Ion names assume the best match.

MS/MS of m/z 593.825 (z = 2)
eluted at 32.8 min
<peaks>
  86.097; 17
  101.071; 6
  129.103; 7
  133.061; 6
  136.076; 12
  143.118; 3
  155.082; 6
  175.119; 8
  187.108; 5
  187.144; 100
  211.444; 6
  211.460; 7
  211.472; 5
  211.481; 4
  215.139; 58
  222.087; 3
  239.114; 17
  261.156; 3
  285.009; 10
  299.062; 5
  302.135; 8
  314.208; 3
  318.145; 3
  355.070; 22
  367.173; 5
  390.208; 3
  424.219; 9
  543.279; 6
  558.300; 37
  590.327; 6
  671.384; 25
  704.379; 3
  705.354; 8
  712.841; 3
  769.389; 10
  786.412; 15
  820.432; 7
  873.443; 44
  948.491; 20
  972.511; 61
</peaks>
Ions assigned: a2 at 187.14, y9 at 972.51, b2 at 215.14, y8 at 873.44, y5 at 558.30, y6 at 671.38, Imm-L/I at 86.10, y7 at 786.41, y7-NH3 at 769.39, VSD internal at 302.14, y1 at 175.12, Imm-Q at 101.07, VS internal at 187.11, b3 at 314.21
Ranking:
1. TIVSDLPQSAR (0.99)
Calculated monoisotopic mass: 1185.6354 Da
Bond coverage: 6 of 10
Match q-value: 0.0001
From protein: Sll1265 protein (sll1265, P73551)
Residues: 1770-1780
Precursor neutral mass: 1185.635 Da

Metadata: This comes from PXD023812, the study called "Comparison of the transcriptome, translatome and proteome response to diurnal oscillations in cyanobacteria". Organism(s): Synechocystis sp. PCC 6803 substr. GT-I. The sample: strain: PCC 6803 substrain GT-I; material: cells; medium: BG-11; setting: turbidostat photobioreactor, artificial day-night light regime, 7% CO2. Cleavage enzyme: trypsin. These are HCD spectra acquired on Q Exactive HF.